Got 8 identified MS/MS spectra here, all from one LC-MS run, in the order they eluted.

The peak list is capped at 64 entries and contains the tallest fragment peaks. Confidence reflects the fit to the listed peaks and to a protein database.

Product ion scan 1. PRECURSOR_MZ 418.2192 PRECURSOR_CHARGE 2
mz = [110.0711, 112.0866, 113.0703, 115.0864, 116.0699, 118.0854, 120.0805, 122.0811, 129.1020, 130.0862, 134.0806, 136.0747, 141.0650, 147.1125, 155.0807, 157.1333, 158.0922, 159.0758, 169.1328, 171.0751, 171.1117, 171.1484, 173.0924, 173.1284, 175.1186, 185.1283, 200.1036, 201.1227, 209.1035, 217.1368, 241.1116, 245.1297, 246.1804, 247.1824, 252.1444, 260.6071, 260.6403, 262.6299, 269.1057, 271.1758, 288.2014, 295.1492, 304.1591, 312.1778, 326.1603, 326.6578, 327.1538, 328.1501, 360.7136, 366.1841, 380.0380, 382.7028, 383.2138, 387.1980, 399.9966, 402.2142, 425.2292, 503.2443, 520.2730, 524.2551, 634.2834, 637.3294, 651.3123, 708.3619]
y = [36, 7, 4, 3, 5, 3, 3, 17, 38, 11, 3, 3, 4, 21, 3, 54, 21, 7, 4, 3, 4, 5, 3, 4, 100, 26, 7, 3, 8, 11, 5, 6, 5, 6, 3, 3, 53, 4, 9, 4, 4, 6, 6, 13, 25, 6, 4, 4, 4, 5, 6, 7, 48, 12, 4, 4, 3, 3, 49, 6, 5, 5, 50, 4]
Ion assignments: 175.1186: y1, 312.1778: y2, 383.2138: y3, 520.2730: y4, 260.6403: y4²⁺, 651.3123: y5, 326.1603: y5²⁺, 382.7028: y6²⁺, 185.1283: b2, 158.0922: y1-NH3, 295.1492: y2-NH3, 366.1841: y3-NH3, 503.2443: y4-NH3, 634.2834: y5-NH3, 157.1333: a2, 209.1035: internal HA, 217.1368: internal LM-CO, 241.1116: internal MH-CO, 245.1297: internal LM, 269.1057: internal MH, 110.0711: imm. H, 112.0866: imm. R-NH3
Possible peptides:
1. ALMHAHR - high, 99%

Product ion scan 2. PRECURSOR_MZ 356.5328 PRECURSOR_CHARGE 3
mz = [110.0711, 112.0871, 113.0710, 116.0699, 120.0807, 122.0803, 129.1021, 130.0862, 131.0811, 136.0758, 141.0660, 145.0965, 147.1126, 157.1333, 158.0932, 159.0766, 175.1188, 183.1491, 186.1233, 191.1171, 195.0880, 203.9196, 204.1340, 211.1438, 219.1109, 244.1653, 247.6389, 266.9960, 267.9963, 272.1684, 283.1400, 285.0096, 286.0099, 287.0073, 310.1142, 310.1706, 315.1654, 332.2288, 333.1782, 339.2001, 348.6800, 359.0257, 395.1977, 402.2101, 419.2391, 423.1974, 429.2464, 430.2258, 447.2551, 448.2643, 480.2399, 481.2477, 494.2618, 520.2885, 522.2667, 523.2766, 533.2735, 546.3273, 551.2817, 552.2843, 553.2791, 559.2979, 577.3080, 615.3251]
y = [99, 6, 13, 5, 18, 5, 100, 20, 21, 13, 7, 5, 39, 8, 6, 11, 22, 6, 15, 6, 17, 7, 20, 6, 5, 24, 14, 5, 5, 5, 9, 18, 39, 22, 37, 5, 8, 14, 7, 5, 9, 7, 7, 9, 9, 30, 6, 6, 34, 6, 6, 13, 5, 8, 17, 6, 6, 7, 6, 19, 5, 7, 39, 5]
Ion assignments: 147.1126: y1, 332.2288: y3, 447.2551: y4, 546.3273: y5, 310.1142: b3, 423.1974: b4, 522.2667: b5, 129.1021: y1-H2O, 130.0862: y1-NH3, 429.2464: y4-H2O, 430.2258: y4-NH3, 110.0711: imm. H
Possible peptides:
1. DGHLVVN[Deamidated]GKK - high, 98%

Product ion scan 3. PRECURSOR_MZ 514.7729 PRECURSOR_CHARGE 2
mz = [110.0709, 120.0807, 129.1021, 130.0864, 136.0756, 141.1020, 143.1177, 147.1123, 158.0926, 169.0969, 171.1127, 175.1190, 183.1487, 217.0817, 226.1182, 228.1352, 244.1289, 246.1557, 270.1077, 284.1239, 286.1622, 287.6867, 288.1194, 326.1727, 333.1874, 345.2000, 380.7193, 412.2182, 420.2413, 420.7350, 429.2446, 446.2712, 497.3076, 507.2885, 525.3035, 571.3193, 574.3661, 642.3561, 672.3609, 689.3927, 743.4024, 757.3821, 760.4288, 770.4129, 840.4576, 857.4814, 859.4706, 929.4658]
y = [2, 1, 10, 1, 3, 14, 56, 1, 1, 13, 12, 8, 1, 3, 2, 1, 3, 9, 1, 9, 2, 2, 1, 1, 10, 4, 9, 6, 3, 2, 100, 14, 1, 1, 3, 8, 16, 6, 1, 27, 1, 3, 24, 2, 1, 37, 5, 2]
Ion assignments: 175.1190: y1, 246.1557: y2, 571.3193: y5, 286.1622: y5²⁺, 642.3561: y6, 757.3821: y7, 929.4658: y9, 171.1127: b2, 158.0926: y1-NH3, 143.1177: a2, 270.1077: internal ATD-H2O, 284.1239: internal DAP, 288.1194: internal ATD, 326.1727: internal PID
Possible peptides:
1. VATDAPIDAR - fairly high, 95%

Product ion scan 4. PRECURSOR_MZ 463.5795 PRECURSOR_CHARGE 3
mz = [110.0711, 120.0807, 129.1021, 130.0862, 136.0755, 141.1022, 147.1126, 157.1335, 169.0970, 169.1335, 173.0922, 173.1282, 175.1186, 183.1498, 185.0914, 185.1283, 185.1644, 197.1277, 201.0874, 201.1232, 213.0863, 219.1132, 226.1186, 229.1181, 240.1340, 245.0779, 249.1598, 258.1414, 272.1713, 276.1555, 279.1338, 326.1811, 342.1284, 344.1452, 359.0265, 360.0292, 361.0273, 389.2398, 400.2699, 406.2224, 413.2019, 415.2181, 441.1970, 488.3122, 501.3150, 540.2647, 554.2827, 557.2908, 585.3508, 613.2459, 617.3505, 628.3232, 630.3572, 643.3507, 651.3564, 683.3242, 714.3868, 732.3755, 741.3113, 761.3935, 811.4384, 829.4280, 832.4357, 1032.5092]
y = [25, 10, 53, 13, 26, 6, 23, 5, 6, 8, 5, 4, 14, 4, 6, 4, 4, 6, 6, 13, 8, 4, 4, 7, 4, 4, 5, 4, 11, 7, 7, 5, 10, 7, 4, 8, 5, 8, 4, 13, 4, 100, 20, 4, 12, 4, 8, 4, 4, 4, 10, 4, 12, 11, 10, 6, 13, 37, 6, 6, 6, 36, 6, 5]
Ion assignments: 175.1186: y1, 272.1713: y2, 400.2699: y3, 501.3150: y4, 630.3572: y5, 761.3935: y6, 832.4357: y7, 1032.5092: y9, 557.2908: b5, 628.3232: b6, 226.1186: b2-H2O, 540.2647: b5-NH3
Possible peptides:
1. KDIAEAMETKPR - fairly high, 90%

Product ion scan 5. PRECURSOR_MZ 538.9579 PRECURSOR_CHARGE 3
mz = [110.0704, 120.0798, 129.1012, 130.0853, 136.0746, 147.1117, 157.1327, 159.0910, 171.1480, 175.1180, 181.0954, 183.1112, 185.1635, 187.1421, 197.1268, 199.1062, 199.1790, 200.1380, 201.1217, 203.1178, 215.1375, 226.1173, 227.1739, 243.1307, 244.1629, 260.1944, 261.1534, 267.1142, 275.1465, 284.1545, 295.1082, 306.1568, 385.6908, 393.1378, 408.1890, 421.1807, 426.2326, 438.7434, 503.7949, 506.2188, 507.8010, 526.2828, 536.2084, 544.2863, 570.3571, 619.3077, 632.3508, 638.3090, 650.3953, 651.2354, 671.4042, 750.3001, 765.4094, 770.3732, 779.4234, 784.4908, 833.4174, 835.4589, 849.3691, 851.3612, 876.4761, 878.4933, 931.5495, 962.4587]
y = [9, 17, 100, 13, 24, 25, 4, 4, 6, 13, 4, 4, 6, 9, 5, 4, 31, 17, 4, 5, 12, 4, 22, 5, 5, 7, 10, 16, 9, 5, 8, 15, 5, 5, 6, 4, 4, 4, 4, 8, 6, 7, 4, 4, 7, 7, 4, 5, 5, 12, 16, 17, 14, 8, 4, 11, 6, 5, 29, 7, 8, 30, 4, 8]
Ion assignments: 147.1117: y1, 260.1944: y2, 632.3508: y6, 779.4234: y7, 876.4761: y8, 438.7434: y8²⁺, 284.1545: b5²⁺, 129.1012: y1-H2O, 130.0853: y1-NH3, 201.1217: y4-NH3²⁺, 275.1465: b5-H2O²⁺, 110.0704: imm. H, 120.0798: imm. F
Possible peptides:
1. RAHTTATPFDVTGLK - fairly high, 90%

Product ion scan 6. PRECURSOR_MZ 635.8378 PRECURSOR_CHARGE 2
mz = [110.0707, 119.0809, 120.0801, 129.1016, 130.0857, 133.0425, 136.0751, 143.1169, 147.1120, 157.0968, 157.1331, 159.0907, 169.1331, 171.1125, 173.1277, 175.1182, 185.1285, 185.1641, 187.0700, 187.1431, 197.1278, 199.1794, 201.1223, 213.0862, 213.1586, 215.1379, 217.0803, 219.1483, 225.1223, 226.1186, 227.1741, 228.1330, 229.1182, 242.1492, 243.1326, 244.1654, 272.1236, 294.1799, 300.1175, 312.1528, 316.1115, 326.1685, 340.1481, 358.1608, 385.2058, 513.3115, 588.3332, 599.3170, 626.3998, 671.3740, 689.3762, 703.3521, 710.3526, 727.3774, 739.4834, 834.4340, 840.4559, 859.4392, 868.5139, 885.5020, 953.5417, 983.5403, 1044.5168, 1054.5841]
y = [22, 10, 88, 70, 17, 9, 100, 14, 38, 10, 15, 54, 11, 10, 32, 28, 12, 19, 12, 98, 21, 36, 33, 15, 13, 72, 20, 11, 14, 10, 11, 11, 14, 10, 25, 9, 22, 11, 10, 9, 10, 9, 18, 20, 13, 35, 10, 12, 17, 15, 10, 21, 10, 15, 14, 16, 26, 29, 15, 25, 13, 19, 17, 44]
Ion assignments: 147.1120: y1, 294.1799: y2, 599.3170: y5, 727.3774: y6, 840.4559: y7, 953.5417: y8, 1054.5841: y9, 217.0803: b2, 129.1016: y1-H2O, 130.0857: y1-NH3, 710.3526: y6-NH3, 300.1175: b3-H2O, 120.0801: imm. F
Possible peptides:
1. TN[Deamidated]TILQSAFFK - high, 98%

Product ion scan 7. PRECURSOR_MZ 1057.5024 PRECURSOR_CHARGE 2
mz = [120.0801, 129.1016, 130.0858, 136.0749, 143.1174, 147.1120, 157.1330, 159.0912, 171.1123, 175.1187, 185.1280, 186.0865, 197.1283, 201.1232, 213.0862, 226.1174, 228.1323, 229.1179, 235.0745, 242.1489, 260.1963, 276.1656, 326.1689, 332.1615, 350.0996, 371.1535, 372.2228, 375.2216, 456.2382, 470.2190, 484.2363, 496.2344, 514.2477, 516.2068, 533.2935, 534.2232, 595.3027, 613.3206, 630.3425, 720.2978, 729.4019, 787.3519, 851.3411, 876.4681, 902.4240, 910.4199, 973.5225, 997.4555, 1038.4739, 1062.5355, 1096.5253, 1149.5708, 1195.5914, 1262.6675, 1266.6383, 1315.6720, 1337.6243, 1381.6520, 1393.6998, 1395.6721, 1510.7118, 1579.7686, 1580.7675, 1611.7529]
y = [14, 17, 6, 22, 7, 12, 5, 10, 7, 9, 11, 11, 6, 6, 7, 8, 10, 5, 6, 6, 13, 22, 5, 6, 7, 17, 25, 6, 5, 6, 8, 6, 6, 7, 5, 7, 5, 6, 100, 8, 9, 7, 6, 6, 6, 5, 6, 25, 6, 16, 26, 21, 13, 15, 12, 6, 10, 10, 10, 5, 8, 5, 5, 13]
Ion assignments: 147.1120: y1, 260.1963: y2, 375.2216: y3, 533.2935: y5, 630.3425: y6, 729.4019: y7, 876.4681: y8, 1062.5355: y10, 1149.5708: y11, 1262.6675: y12, 1393.6998: y13, 1579.7686: y14, 185.1280: b2, 332.1615: b3, 534.2232: b5, 720.2978: b6, 851.3411: b7, 129.1016: y1-H2O, 130.0858: y1-NH3, 613.3206: y6-NH3, 470.2190: b5-CH4SO, 516.2068: b5-H2O, 157.1330: a2, 197.1283: internal VP, 201.1232: internal LS, 229.1179: internal DL, 235.0745: internal M[Oxidation]S, 350.0996: internal M[Oxidation]SD, 371.1535: internal PSAD, 484.2363: internal PSADL, 120.0801: imm. F, 159.0912: imm. W, 1580.7675: y14 13C
Possible peptides:
1. ALM[Oxidation]SDWMLSGEFVPSADLK at M+1 - high, 99%

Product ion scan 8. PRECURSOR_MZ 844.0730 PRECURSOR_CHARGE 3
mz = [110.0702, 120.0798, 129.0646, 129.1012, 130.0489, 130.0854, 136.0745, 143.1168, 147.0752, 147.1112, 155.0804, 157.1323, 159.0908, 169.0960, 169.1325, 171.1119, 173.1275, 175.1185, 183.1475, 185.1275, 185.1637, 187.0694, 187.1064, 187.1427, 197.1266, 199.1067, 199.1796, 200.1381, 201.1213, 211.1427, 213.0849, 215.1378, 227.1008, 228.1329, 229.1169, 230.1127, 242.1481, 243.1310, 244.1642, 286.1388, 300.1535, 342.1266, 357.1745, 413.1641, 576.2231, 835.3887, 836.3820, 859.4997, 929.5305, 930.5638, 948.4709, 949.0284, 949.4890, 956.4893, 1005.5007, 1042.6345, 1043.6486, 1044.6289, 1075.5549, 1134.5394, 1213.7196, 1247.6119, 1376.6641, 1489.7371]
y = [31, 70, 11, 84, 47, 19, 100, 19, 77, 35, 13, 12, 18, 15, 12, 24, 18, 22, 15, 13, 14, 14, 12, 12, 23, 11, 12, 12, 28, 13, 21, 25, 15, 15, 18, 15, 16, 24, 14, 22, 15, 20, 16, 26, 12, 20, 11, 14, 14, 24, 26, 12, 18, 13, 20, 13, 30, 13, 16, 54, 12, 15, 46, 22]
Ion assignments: 147.0752: y1, 835.3887: b7, 948.4709: b8, 1005.5007: b9, 1134.5394: b10, 1247.6119: b11, 1376.6641: b12, 1489.7371: b13, 129.0646: y1-H2O, 130.0489: y1-NH3, 228.1329: y2-H2O, 229.1169: y2-NH3, 286.1388: y3-NH3, 300.1535: internal LGE, 342.1266: internal PDE, 413.1641: internal PDEA, 576.2231: internal PDEAY, 120.0798: imm. F, 136.0745: imm. Y
Possible peptides:
1. SRIESDFLGELEIPDEAYYGVQ - fairly high, 90%

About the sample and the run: The study tests how 312 therapeutic compounds affect the metaproteomes of six ex vivo cultured human gut microbiota, looking at functional redundancy and antimicrobial resistance proteins. This deposit holds two label-free runs from the drug-screen plates. The sample: organism: human gut metagenome; material: feces (ex vivo cultured gut microbiota). Digested with trypsin. Acquired on Orbitrap Exploris 480 with HCD.